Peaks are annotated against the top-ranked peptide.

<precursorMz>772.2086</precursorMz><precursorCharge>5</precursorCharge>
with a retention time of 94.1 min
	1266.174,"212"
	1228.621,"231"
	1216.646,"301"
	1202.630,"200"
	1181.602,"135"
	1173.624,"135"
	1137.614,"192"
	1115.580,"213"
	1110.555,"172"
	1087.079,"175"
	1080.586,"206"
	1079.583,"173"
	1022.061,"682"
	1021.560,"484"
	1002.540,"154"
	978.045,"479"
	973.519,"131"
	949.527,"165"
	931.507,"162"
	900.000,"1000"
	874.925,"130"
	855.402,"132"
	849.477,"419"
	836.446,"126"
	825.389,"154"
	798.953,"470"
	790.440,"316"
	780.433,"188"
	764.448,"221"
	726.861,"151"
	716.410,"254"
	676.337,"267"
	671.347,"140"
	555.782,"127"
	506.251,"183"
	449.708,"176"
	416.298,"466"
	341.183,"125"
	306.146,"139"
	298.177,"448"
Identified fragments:
- y3 +LRK, 416.30
- y6 +NAD, 716.41
- y13 2+, 764.45
- y14 2+ +S(-h2o), 798.95
- y15 2+ +T, 849.48
- y16 2+ +T, 900.00
- y17 2+ +V, 949.53
- y18 2+ +G, 978.05
- y19 2+ +S, 1021.56
- y20 2+ +M, 1087.08
- y21 2+ +T, 1137.61
- y23 2+ +SA, 1216.65
- y24 2+ +V, 1266.17
- y14-NH3 2+, 790.44
- b3-H2O, 298.18
- y19 2+ 13C, 1022.06
Candidates, best first: {"LTTPTYGDLNHLVSATMSGVTTS(-h2o)LRFPGQLNADLRK": "30%"}
Observed mass: 3856.007 Da

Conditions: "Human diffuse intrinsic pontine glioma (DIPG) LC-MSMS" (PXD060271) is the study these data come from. Sample: Homo sapiens. The peptides result from digestion with trypsin. Data were collected with HCD fragmentation on Q Exactive HF.